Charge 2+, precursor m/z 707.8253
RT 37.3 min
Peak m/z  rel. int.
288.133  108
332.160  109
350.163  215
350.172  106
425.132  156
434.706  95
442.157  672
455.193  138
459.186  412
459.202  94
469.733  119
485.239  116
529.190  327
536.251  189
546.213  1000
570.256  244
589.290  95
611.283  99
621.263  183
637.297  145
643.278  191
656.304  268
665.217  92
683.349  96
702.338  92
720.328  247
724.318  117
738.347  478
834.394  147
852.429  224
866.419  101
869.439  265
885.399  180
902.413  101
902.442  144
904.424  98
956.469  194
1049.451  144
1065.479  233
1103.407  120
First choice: TTFYGSVLSPNND [strong, 85%] or something unlisted [very weak, 15%]
PTMs: none
Molecular formula: C62H91N15O23
Mass error: -3.7 ppm
Backbone bonds with an ion: 5 of 12
Peptide ends: one end was not made by the enzyme
Stretches of unproven order: T1-F3, S6-L8, P10-D13
Peak labels:
332.160 → b3-H2O
350.172 → b3
442.157 → y4-NH3
455.193 → int. FYGS
459.186 → y4
529.190 → y5-NH3
546.213 → y5
570.256 → b5
738.347 → b7-H2O
869.439 → b8
885.399 → y9-NH3
902.413 → y9
956.469 → b9
1065.479 → y10

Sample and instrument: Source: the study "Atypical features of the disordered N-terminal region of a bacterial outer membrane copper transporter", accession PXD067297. Species sampled: Caulobacter vibrioides NA1000. Experimental condition: strain: NA1000; medium: PYE. The proteins had been digested by trypsin. Instrument of acquisition: timsTOF Pro.